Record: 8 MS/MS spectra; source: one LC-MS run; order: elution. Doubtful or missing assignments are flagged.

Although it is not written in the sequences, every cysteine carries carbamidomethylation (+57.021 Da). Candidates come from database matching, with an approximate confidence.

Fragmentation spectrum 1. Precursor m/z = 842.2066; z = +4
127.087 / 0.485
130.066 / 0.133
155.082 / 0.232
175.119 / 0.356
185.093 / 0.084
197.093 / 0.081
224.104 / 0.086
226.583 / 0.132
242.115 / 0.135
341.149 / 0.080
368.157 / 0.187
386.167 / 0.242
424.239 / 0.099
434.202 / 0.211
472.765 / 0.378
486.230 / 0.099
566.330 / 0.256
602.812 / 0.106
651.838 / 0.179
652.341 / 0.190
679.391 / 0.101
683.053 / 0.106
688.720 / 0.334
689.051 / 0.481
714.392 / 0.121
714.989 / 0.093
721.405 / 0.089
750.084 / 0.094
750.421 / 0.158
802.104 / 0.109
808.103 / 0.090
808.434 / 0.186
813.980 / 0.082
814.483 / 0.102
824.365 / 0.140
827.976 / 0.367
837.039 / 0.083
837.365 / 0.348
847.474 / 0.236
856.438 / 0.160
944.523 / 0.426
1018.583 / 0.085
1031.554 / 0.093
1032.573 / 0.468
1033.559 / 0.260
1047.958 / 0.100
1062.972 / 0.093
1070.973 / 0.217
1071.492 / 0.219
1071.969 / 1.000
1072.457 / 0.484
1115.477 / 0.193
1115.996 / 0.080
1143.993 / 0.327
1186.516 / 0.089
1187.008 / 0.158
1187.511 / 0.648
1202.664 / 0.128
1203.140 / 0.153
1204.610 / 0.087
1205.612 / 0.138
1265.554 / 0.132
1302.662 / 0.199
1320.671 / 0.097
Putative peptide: RPSAPPTLREPQKPVPPSQPSSSPPPSPPPQK, 90%
Share of listed intensity explained: 37%
Species: Arabidopsis thaliana
Assigned peaks: 424.239 -> y8^2; 472.765 -> y9^2; 566.330 -> y5; 651.838 -> y13^2; 652.341 -> y13^2 isotope; 688.720 -> b19^3; 689.051 -> b19^3 isotope; 721.405 -> b13-NH3^2; 750.084 -> b21^3; 750.421 -> y7; 808.103 -> b23^3; 808.434 -> b23^3 isotope; 827.976 -> b15^2; 847.474 -> y8; 856.438 -> y17^2; 944.523 -> y9; 1031.554 -> y10; 1032.573 -> b19^2; 1202.664 -> b11; 1203.140 -> b23-NH3^2; 1205.612 -> y12; 1302.662 -> y13

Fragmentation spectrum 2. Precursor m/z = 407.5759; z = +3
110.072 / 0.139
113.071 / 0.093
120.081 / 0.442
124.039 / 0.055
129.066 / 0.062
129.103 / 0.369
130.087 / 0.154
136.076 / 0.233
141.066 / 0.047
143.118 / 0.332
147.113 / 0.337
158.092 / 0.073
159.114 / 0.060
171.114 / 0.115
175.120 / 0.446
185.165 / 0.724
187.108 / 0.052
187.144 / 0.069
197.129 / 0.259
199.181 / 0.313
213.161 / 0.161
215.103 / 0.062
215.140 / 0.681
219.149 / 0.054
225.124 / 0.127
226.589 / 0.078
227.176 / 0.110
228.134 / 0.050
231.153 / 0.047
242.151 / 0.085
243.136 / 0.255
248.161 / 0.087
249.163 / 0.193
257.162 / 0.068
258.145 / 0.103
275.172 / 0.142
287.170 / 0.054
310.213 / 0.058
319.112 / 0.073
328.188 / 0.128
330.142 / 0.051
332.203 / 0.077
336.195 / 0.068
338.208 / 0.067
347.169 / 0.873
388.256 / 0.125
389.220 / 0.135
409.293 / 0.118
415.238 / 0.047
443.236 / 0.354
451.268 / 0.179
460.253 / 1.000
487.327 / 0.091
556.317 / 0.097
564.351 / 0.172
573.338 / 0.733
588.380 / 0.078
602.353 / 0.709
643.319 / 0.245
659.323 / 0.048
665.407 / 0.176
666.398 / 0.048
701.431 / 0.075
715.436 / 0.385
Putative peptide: RGTQITLYLR, 90%
Share of listed intensity explained: 13%
Assigned peaks: 136.076 -> immonium Y; 158.092 -> b3^2; 175.120 -> y1; 443.236 -> b4; 451.268 -> y3; 556.317 -> b5; 564.351 -> y4; 665.407 -> y5

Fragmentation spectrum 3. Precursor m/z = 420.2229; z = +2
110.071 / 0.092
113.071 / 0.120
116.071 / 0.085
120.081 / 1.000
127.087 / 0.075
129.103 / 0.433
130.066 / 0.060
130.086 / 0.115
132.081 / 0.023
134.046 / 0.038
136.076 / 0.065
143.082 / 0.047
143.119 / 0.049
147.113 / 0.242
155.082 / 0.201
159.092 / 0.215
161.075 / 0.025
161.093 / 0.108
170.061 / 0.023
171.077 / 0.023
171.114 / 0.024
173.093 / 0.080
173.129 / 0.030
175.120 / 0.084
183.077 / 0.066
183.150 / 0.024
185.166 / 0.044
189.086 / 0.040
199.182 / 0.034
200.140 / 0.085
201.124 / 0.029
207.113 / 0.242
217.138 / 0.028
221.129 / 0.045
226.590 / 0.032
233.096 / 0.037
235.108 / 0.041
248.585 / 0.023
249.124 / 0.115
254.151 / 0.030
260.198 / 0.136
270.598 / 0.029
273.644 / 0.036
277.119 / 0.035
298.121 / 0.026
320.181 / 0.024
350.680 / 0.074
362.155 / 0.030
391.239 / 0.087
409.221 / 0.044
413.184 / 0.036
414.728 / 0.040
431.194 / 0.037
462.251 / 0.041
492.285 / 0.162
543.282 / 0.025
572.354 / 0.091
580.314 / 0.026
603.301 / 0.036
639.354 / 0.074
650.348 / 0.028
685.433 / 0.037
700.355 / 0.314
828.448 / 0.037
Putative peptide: EAFTMLK, 99%
Share of listed intensity explained: 43%
Assigned peaks: 120.081 -> immonium F; 129.103 -> y1-H2O; 130.086 -> y1-NH3; 147.113 -> y1; 173.093 -> a2; 183.077 -> b2-H2O; 260.198 -> y2; 320.181 -> y5^2; 391.239 -> y3; 431.194 -> b4-H2O; 492.285 -> y4; 639.354 -> y5

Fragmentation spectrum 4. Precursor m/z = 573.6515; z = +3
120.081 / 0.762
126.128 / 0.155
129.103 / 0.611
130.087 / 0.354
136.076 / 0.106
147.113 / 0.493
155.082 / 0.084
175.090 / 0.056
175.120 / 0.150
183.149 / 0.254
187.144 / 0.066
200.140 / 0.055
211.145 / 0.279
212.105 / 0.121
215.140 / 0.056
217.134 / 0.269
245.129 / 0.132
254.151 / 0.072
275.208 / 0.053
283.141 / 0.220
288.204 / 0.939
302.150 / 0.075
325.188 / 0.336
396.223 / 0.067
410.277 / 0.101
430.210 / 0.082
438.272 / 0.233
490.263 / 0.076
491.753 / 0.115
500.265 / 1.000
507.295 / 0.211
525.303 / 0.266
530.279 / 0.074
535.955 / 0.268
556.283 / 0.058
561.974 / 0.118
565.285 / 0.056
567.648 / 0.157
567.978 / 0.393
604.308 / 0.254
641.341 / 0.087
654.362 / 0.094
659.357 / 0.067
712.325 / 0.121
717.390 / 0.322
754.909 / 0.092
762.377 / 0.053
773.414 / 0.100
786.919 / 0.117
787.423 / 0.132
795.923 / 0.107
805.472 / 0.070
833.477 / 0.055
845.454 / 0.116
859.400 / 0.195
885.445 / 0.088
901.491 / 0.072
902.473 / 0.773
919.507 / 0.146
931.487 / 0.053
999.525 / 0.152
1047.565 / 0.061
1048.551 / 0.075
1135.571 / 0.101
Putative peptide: LNPISFNRARFDLR, 60%; alternatively LPNISFNRARFDLR, 30%
The order of two neighbouring residues is in doubt.
Assigned peaks (top candidate): 120.081 -> immonium F; 175.120 -> y1; 200.140 -> a2; 288.204 -> y2; 325.188 -> b3; 410.277 -> a4; 438.272 -> b4; 507.295 -> b5-H2O; 525.303 -> b5; 567.648 -> p-H2O^3; 567.978 -> p-NH3^3; 641.341 -> y10^2; 654.362 -> b6-H2O
Apparently also in the isolation window: FPGQLNSDLR (2+), giving 245.129 -> b2; 302.150 -> b3; 430.210 -> b4; 490.263 -> y4; 604.308 -> y5; 717.390 -> y6; 845.454 -> y7; 859.400 -> b8; 902.473 -> y8; 999.525 -> y9

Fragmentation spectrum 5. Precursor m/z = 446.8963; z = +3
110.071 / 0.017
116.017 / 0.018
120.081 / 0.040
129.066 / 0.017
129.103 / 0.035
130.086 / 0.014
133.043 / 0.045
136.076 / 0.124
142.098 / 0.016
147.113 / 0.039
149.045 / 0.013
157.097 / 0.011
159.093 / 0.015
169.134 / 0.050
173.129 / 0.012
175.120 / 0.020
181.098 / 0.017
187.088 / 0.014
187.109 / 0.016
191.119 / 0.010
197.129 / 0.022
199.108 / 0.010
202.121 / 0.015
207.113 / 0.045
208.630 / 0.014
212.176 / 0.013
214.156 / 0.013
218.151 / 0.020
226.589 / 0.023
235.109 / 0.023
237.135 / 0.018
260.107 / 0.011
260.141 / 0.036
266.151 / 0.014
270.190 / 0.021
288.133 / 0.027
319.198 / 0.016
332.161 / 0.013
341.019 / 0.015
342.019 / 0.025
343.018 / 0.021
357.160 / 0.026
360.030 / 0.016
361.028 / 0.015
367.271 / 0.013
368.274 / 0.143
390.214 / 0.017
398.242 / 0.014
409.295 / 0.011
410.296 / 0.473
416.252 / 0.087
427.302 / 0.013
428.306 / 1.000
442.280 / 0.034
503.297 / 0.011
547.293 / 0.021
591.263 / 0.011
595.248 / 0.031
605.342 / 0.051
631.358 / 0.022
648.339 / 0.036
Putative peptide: YAPVCVTMPTAK selected as M+1, 90%
Share of listed intensity explained: 19%
Assigned peaks: 129.103 -> y1-H2O; 130.086 -> y1-NH3; 133.043 -> immonium C(cam); 136.076 -> immonium Y; 147.113 -> y1; 207.113 -> a2; 208.630 -> y4^2; 218.151 -> y2; 235.109 -> b2; 319.198 -> y3; 332.161 -> b3; 398.242 -> y4-H2O; 416.252 -> y4; 547.293 -> y5; 591.263 -> b5; 648.339 -> y6

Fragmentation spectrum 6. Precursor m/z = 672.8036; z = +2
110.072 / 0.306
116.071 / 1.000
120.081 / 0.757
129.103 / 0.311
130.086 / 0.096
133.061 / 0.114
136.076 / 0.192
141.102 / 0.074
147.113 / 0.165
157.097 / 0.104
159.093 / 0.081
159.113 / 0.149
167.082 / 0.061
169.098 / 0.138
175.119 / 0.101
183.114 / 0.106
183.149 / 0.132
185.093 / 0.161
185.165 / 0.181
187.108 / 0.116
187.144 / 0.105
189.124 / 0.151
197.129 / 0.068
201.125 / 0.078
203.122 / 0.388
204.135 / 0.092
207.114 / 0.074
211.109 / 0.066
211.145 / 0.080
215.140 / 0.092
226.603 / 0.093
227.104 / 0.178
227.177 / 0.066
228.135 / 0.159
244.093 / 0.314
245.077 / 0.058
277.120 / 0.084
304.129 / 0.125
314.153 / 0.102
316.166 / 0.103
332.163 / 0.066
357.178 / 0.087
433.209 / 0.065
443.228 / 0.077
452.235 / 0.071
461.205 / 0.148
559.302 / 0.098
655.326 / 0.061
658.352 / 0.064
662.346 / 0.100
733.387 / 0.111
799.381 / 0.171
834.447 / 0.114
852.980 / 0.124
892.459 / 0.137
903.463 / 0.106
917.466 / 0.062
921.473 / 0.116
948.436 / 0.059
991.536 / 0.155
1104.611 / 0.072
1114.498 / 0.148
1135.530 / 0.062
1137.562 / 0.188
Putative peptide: MVDEAPFNMYK, 90%
Share of listed intensity explained: 25%
Assigned peaks: 120.081 -> immonium F; 129.103 -> y1-H2O; 130.086 -> y1-NH3; 136.076 -> immonium Y; 147.113 -> y1; 203.122 -> a2; 316.166 -> int. APF; 799.381 -> y6; 1114.498 -> y9

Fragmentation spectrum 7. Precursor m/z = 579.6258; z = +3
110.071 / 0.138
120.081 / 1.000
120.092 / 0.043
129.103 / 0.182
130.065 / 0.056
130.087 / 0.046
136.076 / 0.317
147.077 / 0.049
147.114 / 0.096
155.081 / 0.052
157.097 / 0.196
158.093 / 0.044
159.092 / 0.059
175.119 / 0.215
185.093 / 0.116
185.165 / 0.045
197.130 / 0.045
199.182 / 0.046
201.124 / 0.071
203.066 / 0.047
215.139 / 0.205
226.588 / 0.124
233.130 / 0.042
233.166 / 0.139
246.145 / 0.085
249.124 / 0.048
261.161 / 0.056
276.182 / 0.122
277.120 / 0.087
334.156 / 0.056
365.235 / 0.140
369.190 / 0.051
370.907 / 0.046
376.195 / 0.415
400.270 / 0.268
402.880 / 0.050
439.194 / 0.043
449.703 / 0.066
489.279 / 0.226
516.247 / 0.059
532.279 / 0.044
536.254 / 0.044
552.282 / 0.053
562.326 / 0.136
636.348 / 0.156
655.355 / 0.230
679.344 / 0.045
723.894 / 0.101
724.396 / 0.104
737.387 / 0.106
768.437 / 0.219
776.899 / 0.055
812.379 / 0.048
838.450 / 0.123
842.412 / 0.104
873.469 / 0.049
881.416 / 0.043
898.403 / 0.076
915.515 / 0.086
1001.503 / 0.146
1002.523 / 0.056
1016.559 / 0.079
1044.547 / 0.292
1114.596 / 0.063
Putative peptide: SPSDVHLYTTFIGGSR, 99%
Share of listed intensity explained: 48%
Assigned peaks: 110.071 -> immonium H; 120.081 -> immonium F; 136.076 -> immonium Y; 157.097 -> a2; 158.093 -> y1-NH3; 175.119 -> y1; 185.093 -> b2; 203.066 -> int. SD; 233.166 -> int. FI-CO; 249.124 -> int. TF; 261.161 -> int. FI; 376.195 -> y4; 439.194 -> int. SDVH; 489.279 -> y5; 636.348 -> y6; 737.387 -> y7; 776.899 -> y14^2; 838.450 -> y8; 881.416 -> b8-H2O; 1001.503 -> y9; 1114.596 -> y10

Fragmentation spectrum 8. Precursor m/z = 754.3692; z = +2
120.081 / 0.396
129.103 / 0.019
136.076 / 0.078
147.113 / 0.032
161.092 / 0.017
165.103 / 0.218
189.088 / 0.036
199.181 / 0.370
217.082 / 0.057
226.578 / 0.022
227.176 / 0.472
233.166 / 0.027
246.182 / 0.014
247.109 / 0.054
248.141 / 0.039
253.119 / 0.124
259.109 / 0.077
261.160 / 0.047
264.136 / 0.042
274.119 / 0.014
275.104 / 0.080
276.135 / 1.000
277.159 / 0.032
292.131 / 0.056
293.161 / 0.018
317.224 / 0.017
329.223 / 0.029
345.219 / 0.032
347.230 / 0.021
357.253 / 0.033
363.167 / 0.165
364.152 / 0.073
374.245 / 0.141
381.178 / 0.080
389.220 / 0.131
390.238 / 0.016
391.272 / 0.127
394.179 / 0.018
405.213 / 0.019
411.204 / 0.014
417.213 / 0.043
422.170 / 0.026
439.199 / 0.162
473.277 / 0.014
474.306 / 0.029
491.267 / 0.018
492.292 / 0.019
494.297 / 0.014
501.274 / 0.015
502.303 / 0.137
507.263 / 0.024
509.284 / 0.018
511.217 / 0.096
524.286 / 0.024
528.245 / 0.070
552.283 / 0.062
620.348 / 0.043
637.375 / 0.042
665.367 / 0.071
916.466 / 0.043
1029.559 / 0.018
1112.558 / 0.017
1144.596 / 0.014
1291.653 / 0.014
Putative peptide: SEFDLSEEVDPIK, 90%
Share of listed intensity explained: 14%
Assigned peaks: 120.081 -> immonium F; 129.103 -> y1-H2O; 147.113 -> y1; 189.088 -> a2; 217.082 -> b2; 357.253 -> y3; 364.152 -> b3; 916.466 -> y8; 1029.559 -> y9; 1144.596 -> y10; 1291.653 -> y11

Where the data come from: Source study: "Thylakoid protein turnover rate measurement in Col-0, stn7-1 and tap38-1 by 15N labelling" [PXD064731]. Material from Arabidopsis thaliana was analysed. The study asks how state transitions affect thylakoid protein turnover in Arabidopsis. In vivo 15N labelling was used to measure turnover rates in wild type Col-0 and in stn7-1 and tap38-1 knockout mutants, which are locked in State I and State II respectively. Only two wild-type runs, at labelling time points T0 and T1, are present here. Sample details: strain: Col-0; genotype: wild type; treatment: 15N metabolic labelling. The sample was digested using trypsin. Peptides were fragmented with HCD and the spectra were recorded on Orbitrap Exploris 240.